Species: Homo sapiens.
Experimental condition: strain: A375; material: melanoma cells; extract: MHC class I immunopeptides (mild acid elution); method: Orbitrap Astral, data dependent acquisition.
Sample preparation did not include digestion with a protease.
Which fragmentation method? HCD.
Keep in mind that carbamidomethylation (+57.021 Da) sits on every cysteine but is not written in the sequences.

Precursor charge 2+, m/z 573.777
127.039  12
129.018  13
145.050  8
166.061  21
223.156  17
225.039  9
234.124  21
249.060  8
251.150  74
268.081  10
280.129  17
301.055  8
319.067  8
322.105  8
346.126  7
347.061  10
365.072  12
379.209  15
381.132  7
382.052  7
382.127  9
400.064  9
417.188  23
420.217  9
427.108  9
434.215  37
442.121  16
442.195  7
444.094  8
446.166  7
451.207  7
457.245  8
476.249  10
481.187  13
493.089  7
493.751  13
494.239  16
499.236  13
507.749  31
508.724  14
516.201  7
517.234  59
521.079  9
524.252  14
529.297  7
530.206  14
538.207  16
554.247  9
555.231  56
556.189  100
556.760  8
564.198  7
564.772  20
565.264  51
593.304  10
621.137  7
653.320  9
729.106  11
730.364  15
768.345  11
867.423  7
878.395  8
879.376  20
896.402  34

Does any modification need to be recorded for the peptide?
No, none to report.

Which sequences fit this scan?
LHQDVHHFN [very high]

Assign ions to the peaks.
[(223.16, "a2"), (251.15, "b2"), (280.13, "y2"), (379.21, "b3"), (417.19, "y3"), (434.22, "b7^2"), (494.24, "b4"), (499.24, "b8-17^2"), (507.75, "b8^2"), (508.72, "y8-17^2"), (517.23, "y8^2"), (554.25, "y4"), (564.77, "p-18^2"), (565.26, "p-17^2"), (593.30, "b5"), (653.32, "y5"), (730.36, "b6"), (768.35, "y6"), (867.42, "b7"), (878.40, "y7-18"), (879.38, "y7-17"), (896.40, "y7")]